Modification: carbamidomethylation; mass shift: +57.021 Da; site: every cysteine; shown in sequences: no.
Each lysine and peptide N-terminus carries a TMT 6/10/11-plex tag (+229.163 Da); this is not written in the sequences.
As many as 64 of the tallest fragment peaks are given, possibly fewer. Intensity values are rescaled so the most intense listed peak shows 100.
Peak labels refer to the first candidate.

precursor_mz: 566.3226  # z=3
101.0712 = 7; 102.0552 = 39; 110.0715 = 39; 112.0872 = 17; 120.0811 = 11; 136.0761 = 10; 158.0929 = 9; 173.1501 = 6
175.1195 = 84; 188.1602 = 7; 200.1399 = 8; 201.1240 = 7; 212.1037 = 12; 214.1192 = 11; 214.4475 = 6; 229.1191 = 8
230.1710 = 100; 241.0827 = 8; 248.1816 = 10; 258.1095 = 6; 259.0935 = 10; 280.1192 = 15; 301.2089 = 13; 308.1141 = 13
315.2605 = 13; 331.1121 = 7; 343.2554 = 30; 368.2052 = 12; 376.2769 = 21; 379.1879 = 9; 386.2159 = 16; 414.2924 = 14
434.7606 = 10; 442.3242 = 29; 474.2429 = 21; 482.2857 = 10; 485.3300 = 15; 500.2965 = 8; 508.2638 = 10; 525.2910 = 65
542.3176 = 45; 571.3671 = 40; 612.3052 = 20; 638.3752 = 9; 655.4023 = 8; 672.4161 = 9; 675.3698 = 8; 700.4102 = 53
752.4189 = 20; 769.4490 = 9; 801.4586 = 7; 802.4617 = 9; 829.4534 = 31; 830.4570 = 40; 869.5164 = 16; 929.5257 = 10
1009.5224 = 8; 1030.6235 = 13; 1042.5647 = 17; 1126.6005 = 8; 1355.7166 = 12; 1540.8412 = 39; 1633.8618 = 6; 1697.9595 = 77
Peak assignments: imm. E at 102.0552 | imm. R-NH3 at 112.0872 | y1-NH3 at 158.0929 | y1 at 175.1195 | tag ion at 230.1710 | a1 at 315.2605 | b1 at 343.2554 | int(PNR) at 368.2052 | y7++ at 434.7606 | b2 at 442.3242 | y4-NH3 at 525.2910 | y4 at 542.3176 | b3 at 571.3671 | y5-NH3 at 638.3752 | y5 at 655.4023 | a4 at 672.4161 | b4 at 700.4102 | y6-NH3 at 752.4189 | y6 at 769.4490 | a5 at 801.4586 | b5 at 829.4534 | b7 at 1042.5647 | y9 at 1126.6005
Candidate sequences:
1) LVEEEVNIPNRR - 0.99
Elemental formula: C70[13C]4H126N21[15N]O23
Monoisotopic mass: 1695.9471 Da
Explained intensity: 53%
Bond coverage: 9 of 11
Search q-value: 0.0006
From protein: Methionine adenosyltransferase 2 subunit beta (MAT2B, Q9NZL9)
Location: 19-30
Organism: Homo sapiens
Measured neutral mass: 1695.946 Da

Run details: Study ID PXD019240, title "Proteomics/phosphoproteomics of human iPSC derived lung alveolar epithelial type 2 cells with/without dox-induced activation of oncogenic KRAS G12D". Origin (species): Homo sapiens. Sample details: strain: iPSC line with NKX2-1 GFP and SFTPC tdTomato reporters; material: iPSC-derived alveolar epithelial type 2 cells; genotype: doxycycline-inducible KRAS G12D in AAVS1; extract: whole proteome; tmt mix: doxycycline vs vehicle. For digestion, trypsin was used. The experiment used Q Exactive HF-X as its mass spectrometer. Peaks come from MaxQuant's processed lists, in which most multiply charged fragments are given as 1+.